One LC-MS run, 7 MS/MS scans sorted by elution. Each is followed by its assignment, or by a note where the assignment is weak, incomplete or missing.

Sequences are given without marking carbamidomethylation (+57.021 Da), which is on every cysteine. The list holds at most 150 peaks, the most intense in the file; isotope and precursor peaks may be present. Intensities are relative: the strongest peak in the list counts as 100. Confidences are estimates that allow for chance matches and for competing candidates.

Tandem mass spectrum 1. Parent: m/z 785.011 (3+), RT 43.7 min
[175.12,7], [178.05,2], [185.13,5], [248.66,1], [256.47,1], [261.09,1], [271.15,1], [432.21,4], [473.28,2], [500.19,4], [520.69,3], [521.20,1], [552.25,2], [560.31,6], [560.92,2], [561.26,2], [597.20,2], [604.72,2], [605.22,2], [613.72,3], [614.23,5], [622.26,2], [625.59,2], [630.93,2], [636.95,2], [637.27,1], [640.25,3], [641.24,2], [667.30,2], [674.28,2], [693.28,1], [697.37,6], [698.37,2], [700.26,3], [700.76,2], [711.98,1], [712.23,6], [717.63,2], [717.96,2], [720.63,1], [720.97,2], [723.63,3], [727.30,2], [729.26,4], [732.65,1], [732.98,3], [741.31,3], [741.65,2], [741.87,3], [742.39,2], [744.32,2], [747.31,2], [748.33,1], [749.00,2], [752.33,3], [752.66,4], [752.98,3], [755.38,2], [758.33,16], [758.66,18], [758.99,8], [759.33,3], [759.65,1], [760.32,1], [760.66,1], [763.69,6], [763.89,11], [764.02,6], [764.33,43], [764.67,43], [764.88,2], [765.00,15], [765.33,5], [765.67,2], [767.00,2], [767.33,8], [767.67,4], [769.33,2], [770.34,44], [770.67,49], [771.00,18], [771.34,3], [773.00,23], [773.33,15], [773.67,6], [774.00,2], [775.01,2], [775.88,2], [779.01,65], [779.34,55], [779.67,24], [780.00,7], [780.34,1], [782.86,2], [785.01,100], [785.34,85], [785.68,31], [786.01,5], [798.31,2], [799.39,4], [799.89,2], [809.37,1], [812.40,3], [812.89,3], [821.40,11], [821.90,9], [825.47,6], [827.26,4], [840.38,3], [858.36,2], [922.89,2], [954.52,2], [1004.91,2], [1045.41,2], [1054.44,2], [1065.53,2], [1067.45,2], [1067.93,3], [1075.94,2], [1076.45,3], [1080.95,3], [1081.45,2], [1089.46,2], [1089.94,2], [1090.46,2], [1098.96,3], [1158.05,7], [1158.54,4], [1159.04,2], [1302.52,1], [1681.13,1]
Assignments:
175.12	y1 +R
473.28	y4 +AVQ
560.31	y5 +S
697.37	y6 +H
825.47	y7 +K
954.52	y8 +E
763.89	y13 2+
821.40	y14 2+ +D
723.63	y18 3+
747.31	y19 3+ +A
185.13	b2 +IA
597.20	b5 +ME[Cation:Ca]N
712.23	b6 +D
827.26	b7 +D
520.69	b9 2+ +GR
700.26	b12 2+ +TEE
755.38	y13-NH3 2+
812.40	y14-H2O 2+
812.89	y14-NH3 2+
1075.94	y18-H2O 2+
1080.95	b19-H2O 2+
779.01	precursor-H2O 3+
785.01	precursor 3+
521.20	b9 2+ isotope
698.37	y6 isotope
700.76	b12 2+ isotope
779.34	precursor-H2O 3+ isotope
779.67	precursor-H2O 3+ 2nd isotope
780.00	precursor-H2O 3+ 3rd isotope
785.34	precursor 3+ isotope
785.68	precursor 3+ 2nd isotope
786.01	precursor 3+ 3rd isotope
821.90	y14 2+ isotope
1076.45	y18-H2O 2+ isotope
1081.45	b19-H2O 2+ isotope
Proposed peptides:
- IAMENDDGRTEEEKHSAVQR with a calcium ion in place of two protons (+37.947 Da); the site is not settled (confidence 90%)

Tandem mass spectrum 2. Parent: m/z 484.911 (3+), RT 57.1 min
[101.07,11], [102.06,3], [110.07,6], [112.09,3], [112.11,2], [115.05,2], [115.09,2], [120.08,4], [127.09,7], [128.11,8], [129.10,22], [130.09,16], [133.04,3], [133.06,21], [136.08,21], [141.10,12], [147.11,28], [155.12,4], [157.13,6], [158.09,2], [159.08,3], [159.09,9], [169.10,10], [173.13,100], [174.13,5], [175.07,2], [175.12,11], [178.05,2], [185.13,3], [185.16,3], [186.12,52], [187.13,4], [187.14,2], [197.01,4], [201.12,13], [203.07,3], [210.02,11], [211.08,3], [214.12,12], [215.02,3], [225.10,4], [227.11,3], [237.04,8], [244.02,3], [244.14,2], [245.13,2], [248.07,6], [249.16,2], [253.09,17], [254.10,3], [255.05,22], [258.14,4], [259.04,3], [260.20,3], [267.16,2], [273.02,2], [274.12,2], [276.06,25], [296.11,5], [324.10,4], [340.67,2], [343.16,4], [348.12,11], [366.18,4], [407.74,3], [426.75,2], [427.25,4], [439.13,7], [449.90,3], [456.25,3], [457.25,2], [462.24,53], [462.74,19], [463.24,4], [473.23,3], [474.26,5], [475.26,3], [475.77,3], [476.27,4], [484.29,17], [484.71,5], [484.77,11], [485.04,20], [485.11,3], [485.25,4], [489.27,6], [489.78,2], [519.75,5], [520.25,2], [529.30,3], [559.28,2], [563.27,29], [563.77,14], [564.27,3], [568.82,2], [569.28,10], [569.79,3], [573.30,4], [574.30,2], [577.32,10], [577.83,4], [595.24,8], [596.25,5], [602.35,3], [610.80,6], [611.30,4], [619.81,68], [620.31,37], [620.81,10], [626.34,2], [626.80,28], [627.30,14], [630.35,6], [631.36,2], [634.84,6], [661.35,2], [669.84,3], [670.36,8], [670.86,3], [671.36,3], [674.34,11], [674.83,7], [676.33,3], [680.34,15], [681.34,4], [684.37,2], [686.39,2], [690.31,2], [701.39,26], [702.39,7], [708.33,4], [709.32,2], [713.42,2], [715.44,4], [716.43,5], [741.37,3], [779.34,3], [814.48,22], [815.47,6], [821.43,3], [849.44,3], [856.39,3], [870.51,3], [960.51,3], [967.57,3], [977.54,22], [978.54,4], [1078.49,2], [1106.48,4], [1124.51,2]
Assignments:
147.11	y1 +K
474.26	y4 +PTE
630.35	y5 +R
701.39	y6 +A
814.48	y7 +I
407.74	y7 2+
977.54	y8 +Y
489.27	y8 2+
569.28	y9 2+ +C
626.80	y10 2+ +D
676.33	y11 2+ +V
201.12	b2 +TV
129.10	y1-H2O
130.09	y1-NH3
258.14	y2-H2O
456.25	y4-H2O
684.37	y6-NH3
960.51	y8-NH3
173.13	a2
439.13	int(DCY)
102.06	imm. E
112.09	imm. R-NH3
133.04	imm. C(cam)
136.08	imm. Y
174.13	a2 isotope
475.26	y4 isotope
489.78	y8 2+ isotope
627.30	y10 2+ isotope
631.36	y5 isotope
702.39	y6 isotope
Proposed peptides:
- TVDCYIARPTEK (confidence 99%)
Backbone bonds with an ion: 9 of 11; Order not shown by the fragments: P9-E11

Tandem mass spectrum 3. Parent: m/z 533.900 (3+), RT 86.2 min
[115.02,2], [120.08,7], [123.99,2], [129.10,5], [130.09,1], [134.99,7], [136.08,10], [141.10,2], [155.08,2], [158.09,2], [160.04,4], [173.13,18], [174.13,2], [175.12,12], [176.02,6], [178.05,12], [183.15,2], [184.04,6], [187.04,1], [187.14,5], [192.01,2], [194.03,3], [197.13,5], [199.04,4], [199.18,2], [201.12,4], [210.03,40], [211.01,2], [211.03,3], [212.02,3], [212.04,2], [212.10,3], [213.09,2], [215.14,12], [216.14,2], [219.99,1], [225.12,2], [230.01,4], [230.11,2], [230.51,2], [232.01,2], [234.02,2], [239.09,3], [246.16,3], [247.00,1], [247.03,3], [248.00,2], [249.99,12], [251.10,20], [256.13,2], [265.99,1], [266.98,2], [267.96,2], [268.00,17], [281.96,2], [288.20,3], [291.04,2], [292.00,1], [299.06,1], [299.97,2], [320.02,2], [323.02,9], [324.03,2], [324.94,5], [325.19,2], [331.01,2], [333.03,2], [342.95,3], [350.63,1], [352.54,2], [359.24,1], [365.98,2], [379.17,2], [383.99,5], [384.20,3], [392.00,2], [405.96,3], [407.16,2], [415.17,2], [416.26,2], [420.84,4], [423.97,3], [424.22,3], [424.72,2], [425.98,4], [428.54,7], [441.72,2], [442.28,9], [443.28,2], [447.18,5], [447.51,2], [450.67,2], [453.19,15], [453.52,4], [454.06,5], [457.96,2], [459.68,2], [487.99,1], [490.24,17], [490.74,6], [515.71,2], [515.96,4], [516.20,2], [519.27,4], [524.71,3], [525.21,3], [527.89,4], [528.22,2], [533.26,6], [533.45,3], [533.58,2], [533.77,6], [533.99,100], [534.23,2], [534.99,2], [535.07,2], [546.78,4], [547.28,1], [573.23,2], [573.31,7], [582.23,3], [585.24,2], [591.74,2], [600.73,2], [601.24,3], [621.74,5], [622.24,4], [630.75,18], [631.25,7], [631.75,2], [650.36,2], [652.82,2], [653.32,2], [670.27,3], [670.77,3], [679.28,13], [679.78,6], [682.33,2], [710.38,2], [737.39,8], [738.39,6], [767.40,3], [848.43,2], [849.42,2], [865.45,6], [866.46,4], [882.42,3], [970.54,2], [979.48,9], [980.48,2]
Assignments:
175.12	y1 +R
246.16	y2 +A
359.24	y3 +I
519.27	y4 +C
682.33	y5 +Y
882.42	y7 +AE
441.72	y7 2+
582.23	y9 2+ +D[Cation:K]Q
630.75	y10 2+ +P
679.28	y11 2+ +P
158.09	y1-NH3
573.23	y9-H2O 2+
621.74	y10-H2O 2+
670.27	y11-H2O 2+
670.77	y11-NH3 2+
225.12	b2-H2O
215.14	a2
527.89	precursor-H2O 3+
136.08	imm. Y
622.24	y10-H2O 2+ isotope
631.25	y10 2+ isotope
631.75	y10 2+ 2nd isotope
679.78	y11 2+ isotope
Proposed peptides:
- ELPPDQAEYCIAR plus a potassium ion in place of a proton (+37.956 Da), site not determined (confidence 90%)

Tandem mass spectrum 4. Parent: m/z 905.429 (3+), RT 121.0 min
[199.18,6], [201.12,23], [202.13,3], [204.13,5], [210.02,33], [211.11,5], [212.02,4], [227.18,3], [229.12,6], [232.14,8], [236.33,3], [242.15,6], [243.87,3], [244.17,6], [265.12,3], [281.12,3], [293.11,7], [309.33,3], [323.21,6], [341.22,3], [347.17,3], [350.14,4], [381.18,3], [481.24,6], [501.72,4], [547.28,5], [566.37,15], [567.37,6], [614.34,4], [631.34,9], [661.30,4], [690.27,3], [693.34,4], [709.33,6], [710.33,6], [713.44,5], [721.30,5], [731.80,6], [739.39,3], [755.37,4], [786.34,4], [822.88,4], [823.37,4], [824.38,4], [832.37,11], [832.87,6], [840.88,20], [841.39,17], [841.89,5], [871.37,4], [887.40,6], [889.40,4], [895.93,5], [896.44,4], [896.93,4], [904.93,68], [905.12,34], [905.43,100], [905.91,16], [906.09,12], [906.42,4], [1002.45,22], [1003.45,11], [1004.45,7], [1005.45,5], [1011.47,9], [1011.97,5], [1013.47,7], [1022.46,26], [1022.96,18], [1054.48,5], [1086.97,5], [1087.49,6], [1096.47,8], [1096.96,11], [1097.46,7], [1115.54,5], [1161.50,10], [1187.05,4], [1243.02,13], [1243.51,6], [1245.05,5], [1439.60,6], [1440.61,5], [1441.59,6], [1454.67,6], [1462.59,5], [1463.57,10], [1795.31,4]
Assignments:
232.14	y2 +GR
347.17	y3 +D
547.28	y5 +TV
1002.45	y9
501.72	y9 2+
1115.54	y10 +I
1011.47	y20 2+
1086.97	y21 2+ +E[Cation:Na]
1187.05	y23 2+ +SL
227.18	b2 +LL
693.34	b6
887.40	y8-H2O
199.18	a2
905.43	precursor 3+
1003.45	y9 isotope
1004.45	y9 2nd isotope
1005.45	y9 3rd isotope
1011.97	y20 2+ isotope
Proposed peptides:
- LLDSLEPPGEPGPSTSIPENDTVDGR plus a sodium ion in place of a proton (+21.982 Da), site not determined (confidence 40%)
- anything else (confidence 60%)

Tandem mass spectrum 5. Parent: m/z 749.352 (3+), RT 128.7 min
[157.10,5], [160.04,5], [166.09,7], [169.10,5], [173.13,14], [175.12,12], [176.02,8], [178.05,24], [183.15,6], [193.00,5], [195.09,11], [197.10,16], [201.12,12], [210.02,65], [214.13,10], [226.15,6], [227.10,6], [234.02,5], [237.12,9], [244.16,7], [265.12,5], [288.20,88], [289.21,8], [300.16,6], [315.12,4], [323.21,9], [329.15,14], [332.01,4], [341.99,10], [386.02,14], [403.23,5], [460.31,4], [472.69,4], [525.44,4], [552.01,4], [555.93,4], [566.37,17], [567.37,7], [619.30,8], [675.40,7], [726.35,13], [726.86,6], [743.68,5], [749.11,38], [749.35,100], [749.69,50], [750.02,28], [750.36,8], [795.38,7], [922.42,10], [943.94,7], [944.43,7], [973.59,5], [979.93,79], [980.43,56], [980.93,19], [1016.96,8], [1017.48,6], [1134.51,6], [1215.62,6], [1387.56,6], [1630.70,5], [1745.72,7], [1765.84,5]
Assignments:
175.12	y1 +R
288.20	y2 +I
403.23	y3 +D
1016.96	y17 2+
214.13	b2 +GR
619.30	b11 2+
726.35	b13 2+ +VD
922.42	b16 2+ +NYD
979.93	b17 2+ +D
197.10	b2-NH3
743.68	precursor-NH3 3+
749.35	precursor 3+
289.21	y2 isotope
726.86	b13 2+ isotope
749.69	precursor 3+ isotope
980.43	b17 2+ isotope
980.93	b17 2+ 2nd isotope
Proposed peptides:
- GRPITMFIPSDVDNYDDIR with a sodium ion in place of a proton (+21.982 Da) (unlocalised) (confidence 40%)
- anything else (confidence 60%)

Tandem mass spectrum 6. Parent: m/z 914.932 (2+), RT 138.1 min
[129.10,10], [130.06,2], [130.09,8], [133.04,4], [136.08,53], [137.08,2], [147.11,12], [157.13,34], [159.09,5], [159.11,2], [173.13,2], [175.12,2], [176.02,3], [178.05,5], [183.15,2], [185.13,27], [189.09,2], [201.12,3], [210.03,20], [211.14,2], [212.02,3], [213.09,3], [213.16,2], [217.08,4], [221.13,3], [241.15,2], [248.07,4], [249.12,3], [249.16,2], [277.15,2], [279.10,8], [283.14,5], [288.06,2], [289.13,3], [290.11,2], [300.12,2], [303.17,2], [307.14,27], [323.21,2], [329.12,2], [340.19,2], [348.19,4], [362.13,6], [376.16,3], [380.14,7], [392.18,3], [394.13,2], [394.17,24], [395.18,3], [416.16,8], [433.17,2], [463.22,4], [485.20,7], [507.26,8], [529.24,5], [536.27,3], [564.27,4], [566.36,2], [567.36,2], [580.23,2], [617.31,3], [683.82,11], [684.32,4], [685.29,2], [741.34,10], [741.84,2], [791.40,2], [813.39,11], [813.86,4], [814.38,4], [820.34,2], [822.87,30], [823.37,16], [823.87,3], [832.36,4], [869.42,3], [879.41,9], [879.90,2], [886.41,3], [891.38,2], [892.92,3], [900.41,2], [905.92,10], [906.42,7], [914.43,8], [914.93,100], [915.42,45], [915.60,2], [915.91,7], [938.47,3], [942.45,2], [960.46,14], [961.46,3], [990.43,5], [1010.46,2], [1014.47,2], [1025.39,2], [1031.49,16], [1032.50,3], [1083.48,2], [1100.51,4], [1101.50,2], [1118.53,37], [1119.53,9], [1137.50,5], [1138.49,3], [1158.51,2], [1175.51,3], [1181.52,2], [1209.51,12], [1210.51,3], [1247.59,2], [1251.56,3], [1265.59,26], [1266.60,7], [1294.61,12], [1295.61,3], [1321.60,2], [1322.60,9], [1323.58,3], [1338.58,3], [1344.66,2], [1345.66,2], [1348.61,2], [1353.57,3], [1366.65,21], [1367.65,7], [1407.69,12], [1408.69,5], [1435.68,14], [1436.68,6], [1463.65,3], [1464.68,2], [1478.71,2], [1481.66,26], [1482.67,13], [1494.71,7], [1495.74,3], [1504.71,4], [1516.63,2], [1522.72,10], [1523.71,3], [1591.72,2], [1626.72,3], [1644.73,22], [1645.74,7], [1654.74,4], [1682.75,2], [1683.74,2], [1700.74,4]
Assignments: -
Proposed peptides: none found

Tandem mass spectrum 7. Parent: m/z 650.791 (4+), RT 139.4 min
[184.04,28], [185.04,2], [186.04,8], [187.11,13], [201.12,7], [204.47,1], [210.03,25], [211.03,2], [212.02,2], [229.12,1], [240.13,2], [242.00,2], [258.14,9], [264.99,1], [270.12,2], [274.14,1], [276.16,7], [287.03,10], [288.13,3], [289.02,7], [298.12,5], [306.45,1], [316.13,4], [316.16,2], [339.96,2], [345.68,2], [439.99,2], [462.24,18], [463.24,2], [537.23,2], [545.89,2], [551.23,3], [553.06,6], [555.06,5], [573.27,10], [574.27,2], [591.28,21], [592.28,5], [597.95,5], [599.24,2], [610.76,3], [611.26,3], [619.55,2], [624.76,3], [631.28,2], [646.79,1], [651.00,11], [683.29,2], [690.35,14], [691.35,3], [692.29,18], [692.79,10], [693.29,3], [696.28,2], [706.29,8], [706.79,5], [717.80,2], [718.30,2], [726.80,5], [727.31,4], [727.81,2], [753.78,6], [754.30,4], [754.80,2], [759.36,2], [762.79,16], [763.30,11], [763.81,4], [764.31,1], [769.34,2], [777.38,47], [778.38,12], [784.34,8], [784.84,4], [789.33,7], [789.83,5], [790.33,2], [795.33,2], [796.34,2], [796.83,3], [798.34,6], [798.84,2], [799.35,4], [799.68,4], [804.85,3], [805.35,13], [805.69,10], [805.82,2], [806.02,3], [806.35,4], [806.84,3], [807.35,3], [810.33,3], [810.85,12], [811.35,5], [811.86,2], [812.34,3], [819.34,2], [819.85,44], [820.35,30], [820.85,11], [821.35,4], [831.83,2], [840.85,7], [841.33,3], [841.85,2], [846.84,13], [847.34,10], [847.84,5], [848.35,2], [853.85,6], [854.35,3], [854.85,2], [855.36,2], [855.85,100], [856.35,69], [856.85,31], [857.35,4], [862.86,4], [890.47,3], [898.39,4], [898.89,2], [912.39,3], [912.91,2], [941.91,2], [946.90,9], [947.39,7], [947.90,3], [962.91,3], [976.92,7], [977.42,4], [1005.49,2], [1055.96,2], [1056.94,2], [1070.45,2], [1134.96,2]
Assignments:
276.16	y2 +EK
462.24	y3 +W
591.28	y4 +E
690.35	y5 +V
345.68	y5 2+
777.38	y6 +S
890.47	y7 +I
769.34	y12 2+
1056.94	y17 2+
187.11	b2 +SV
274.14	b3 +S
258.14	y2-H2O
573.27	y4-H2O
759.36	y6-H2O
789.33	y13-NH3 2+
463.24	y3 isotope
574.27	y4-H2O isotope
592.28	y4 isotope
691.35	y5 isotope
778.38	y6 isotope
789.83	y13-NH3 2+ isotope
790.33	y13-NH3 2+ 2nd isotope
Proposed peptides:
- SVSLTCMINGFYPSDISVEWEK + a potassium ion in place of a proton (+37.956 Da) (site open) (confidence 90%)

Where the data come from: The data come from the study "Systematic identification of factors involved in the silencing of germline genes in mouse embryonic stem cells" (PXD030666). The origin of the sample is Mus musculus. The study seeks factors that silence germline genes in mouse embryonic stem cells, using a genome-wide CRISPR knockout screen with a Dazl-GFP reporter. For proteomics, endogenous USP7 was immunoprecipitated from wild-type and Usp7-knockout embryonic stem cells in three independent experiments. The knockout cells serve as the negative control for identifying USP7 interactors. Lysis in Tris/NaCl/Triton buffer with sonication; anti-USP7 immunoprecipitation on Protein A/G magnetic beads; SDS elution; trypsin digestion; nanoLC-MS/MS on EASY-nLC 1000 coupled to a Q Exactive Plus. Recorded for this sample: material: embryonic stem cells; genotype: Usp7 knockout; treatment: anti-USP7 immunoprecipitation; extract: USP7 immunoprecipitate. Proteolytic enzyme: trypsin. The instrument in this experiment was Q Exactive Plus.